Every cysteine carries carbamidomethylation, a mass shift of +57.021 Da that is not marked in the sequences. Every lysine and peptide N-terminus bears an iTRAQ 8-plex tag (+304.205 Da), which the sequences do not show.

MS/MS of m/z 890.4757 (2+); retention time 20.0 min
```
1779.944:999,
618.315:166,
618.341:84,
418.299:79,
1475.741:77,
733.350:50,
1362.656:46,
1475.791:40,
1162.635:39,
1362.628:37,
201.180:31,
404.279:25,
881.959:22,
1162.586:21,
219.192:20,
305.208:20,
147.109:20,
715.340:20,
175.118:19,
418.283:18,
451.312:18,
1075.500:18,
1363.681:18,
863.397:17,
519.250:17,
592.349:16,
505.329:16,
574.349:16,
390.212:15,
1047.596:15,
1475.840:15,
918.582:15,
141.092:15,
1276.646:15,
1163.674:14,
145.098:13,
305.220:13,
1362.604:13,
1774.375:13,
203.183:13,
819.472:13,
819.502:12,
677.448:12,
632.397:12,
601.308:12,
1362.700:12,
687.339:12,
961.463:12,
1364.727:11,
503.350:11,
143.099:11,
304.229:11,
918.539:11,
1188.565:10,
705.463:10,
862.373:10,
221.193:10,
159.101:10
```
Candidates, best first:
#1 LSSINVEN[Deamidated]VETNR [almost certain]
PTMs: deamidation on N8
Explained intensity: 68%
Cleavages seen: 11 of 12
Protein match: Fructose-bisphosphate aldolase (Ahy_A07g032979, T2B9M0)
Protein positions: 40-52
Stretches of unproven order: T11-N12
Labelled peaks:
- 175.118: y1
- 390.212: y3
- 418.299: b1
- 505.329: b2
- 519.250: y4
- 574.349: b3-H2O
- 592.349: b3
- 618.315: y5
- 715.340: y6-H2O
- 733.350: y6
- 819.502: b5
- 881.959: prec-NH3 2+
- 918.539: b6
- 961.463: y8
- 1047.596: b7
- 1075.500: y9
- 1162.635: b8
- 1188.565: y10
- 1362.656: y12
- 1779.944: prec

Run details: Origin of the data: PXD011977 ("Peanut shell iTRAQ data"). The sample is from Arachis hypogaea. Sample details: run type: fraction series; material: shell; extract: high-pH reversed-phase peptide fraction; itraq channels: mixed treatment conditions. The digestion used trypsin. Measurements were performed with TripleTOF 5600 as the instrument.